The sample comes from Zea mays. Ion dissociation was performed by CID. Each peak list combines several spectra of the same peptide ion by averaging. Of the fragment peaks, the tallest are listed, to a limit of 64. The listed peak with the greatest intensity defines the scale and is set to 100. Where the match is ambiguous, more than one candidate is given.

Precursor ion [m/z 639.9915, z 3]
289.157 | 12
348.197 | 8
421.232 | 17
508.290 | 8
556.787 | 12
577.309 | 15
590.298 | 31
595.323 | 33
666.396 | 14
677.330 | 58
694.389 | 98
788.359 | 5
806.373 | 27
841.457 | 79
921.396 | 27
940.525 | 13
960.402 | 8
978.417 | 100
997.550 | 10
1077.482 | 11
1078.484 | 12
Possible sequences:
1. RHTLSVFVGDESGMINR, 99%
Chemical formula: C81H132N26O26S | Theoretical neutral mass: 1916.9527 Da | Matched intensity: 99% | Residues the ladder does not order: R1-L4, G13-I15, N16-R17
Identified fragments: 289.157 y2; 421.232 b7^2+; 508.290 b4; 556.787 b10^2+; 577.309 b5-18; 590.298 y5; 595.323 b5; 666.396 a6; 677.330 y6; 694.389 b6; 788.359 y7-18; 806.373 y7; 841.457 b7; 921.396 y8; 940.525 b8; 960.402 y9-18; 978.417 y9; 997.550 b9; 1077.482 y10; 1078.484 y10 isotope